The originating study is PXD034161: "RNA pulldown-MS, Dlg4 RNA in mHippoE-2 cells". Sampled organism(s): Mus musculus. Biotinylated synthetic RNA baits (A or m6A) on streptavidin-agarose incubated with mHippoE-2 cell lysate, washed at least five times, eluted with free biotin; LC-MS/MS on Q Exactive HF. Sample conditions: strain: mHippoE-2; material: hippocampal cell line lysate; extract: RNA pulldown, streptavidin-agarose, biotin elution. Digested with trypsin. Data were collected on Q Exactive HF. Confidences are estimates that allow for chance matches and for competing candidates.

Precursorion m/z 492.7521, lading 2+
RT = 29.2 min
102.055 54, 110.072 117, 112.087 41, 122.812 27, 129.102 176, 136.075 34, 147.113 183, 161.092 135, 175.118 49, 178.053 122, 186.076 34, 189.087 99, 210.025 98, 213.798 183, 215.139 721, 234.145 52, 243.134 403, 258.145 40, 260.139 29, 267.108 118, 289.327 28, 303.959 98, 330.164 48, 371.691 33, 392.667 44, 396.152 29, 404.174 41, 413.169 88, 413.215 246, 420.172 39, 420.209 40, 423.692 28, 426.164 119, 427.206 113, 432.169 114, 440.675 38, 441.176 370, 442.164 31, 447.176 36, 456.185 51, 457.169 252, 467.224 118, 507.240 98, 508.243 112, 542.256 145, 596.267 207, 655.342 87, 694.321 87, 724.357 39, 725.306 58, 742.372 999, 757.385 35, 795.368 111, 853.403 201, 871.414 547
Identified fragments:
- y1 +K, 147.11
- y3 +HE, 413.22
- y4 +E, 542.26
- y5 +L, 655.34
- y6 +S, 742.37
- y6(2+), 371.69
- y7 +E, 871.41
- b2 +IE, 243.13
- b3 +S, 330.16
- y1-H2O, 129.10
- y2-H2O, 258.15
- y6-H2O, 724.36
- y7-H2O, 853.40
- y7-H2O(2+), 427.21
- a2, 215.14
- EH internal, 267.11
- EHE internal, 396.15
- SLEH internal, 467.22
- imm E, 102.06
- imm H, 110.07
Ranking:
1. IESLEHEK [near certain]
Chemical formula: C42H69N11O16 | Monoisotopic mass: 983.4924 Da | Error: -2.8 ppm | Bond coverage: 6 of 7 | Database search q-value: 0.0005 | Protein: Protein phosphatase 1 regulatory subunit 12A (Ppp1r12a, Q9DBR7) | Organism: Mus musculus | Residues the ladder does not order: H6-E7